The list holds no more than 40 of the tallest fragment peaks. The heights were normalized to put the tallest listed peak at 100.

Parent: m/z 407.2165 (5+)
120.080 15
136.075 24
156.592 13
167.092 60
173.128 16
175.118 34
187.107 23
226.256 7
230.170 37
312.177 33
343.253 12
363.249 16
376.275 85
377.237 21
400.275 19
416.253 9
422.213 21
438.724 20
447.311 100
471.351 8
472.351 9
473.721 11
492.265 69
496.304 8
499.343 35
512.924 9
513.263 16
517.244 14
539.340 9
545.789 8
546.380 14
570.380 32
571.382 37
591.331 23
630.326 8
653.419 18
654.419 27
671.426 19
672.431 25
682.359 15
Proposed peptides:
* (tmt)-FDVHDVTLH(cam)ADAIHR (90%)
Chemical formula: C87[13C]4H139N26[15N]O26
Calculated mass: 2031.0489 Da
Precursor mass error: -1.4 ppm
Intensity explained: 34%
Bond coverage: 10 of 14
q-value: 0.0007
Protein match: Elongation factor 2 (EEF2, P13639)
Location: 702-716
Protein's organism: Homo sapiens
Labelled peaks: 120.080: Imm-F, 156.592: y2^2+, 175.118: y1, 230.170: cleaved tag, 312.177: y2, 377.237: b1, 422.213: b5^2+, 438.724: y7^2+, 492.265: b2, 512.924: b11^3+, 513.263: b7-H2O^2+, 545.789: y9^2+, 591.331: b3, 682.359: y6

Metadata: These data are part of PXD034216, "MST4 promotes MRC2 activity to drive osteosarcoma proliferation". Source organism: Homo sapiens. Recorded for this sample: strain: SaOS-2; material: osteosarcoma cells; tmt mix: MST4 overexpression and empty vector control, three replicates each. Protease: trypsin. MS/MS on Orbitrap Fusion, fragmentation by HCD.